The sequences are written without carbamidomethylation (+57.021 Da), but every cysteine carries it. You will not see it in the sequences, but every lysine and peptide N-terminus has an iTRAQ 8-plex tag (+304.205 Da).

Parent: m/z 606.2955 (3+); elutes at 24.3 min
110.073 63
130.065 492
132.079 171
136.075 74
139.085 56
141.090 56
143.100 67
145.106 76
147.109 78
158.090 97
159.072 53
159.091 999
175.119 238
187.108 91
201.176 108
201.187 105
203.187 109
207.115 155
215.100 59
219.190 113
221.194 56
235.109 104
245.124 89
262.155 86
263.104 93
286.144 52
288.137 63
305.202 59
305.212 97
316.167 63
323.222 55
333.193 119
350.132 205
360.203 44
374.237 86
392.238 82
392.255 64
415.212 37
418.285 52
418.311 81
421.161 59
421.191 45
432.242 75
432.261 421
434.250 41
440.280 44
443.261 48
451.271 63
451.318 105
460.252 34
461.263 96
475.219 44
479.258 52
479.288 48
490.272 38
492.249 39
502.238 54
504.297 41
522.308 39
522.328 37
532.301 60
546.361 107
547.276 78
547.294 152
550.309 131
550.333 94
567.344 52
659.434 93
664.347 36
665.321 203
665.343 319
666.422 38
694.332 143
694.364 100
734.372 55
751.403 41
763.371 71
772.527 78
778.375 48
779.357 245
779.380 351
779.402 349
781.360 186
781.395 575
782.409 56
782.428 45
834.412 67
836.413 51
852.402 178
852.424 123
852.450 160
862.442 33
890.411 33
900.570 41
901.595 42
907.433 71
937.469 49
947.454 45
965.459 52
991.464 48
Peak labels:
- 175.119: y1
- 262.155: y2
- 333.193: y3
- 432.261: y4
- 547.276: y5
- 694.364: y6
- 781.395: y7
- 852.424: y8
- 392.238: b1
- 550.309: b3
- 665.343: b4
- 779.380: b5
- 965.459: b6
- 158.090: y1-NH3
- 245.124: y2-NH3
- 316.167: y3-NH3
- 763.371: y7-H2O
- 834.412: y8-H2O
- 461.263: b2-H2O
- 532.301: b3-H2O
- 947.454: b6-H2O
- 522.328: a3
- 937.469: a6
- 159.091: imm(W)
- 305.212: whole tag
Best hit: SSADNWASFDVASR, probability 99%
Mods: only the fixed ones
Formula: C71[13C]7H117N22[15N]O27
Theoretical neutral mass: 1815.8694 Da
Mass error: -2.6 ppm
Explained intensity: 41%
Backbone bonds with an ion: 12 of 13
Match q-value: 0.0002
Source protein: Arf-GAP domain-containing protein (Ahy_A05g023106, A0A445D2X9)
Residues: 329-342
Species: Arachis hypogaea
Precursor neutral mass: 1815.865 Da

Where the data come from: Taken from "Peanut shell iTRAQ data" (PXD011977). Material from Arachis hypogaea was analysed. Sample details: run type: fraction series; material: shell; extract: high-pH reversed-phase peptide fraction; itraq channels: mixed treatment conditions. The enzyme used for digestion was trypsin. Instrument: TripleTOF 5600.